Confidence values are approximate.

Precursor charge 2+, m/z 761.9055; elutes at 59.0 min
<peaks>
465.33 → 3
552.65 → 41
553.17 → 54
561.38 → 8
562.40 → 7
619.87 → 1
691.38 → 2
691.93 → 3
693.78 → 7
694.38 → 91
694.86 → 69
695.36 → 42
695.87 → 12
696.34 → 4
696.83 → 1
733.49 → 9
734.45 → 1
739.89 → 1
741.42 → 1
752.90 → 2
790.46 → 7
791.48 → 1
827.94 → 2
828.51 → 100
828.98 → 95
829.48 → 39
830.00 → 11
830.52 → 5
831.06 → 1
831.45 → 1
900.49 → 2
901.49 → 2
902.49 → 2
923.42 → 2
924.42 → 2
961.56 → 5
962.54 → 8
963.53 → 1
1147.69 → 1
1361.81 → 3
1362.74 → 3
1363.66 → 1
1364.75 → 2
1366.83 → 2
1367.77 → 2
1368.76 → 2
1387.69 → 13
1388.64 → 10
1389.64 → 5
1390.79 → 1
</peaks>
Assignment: [TMTpro]-AADLDGDLTATR (90%)
Precursor mass error: +0.3 ppm
Explained intensity: 7%
Cleavages seen: 3 of 11
Neutral mass: 1521.796 Da
Residues whose order the peaks leave open: A1-D3, L4-D5, G6-D7, L8-R12
Fragment annotation: 561.38 -> y5; 562.40 -> b3; 733.49 -> y7; 734.45 -> y7 M+1; 752.90 -> precursor-18(2+); 790.46 -> b5; 791.48 -> b5 M+1; 961.56 -> y9; 962.54 -> b7; 963.53 -> b7 M+1

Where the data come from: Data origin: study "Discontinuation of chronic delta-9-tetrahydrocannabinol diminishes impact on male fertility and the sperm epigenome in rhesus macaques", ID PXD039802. The sample material stems from Macaca mulatta. Sample details: run type: fraction series; material: seminal fluid; mixed conditions: pre-THC, moderate THC, heavy THC and post-discontinuation samples plus pooled reference. Digested with trypsin. Acquisition instrument: Orbitrap Fusion. Low-resolution MS/MS; allow 0.5 m/z on fragment masses.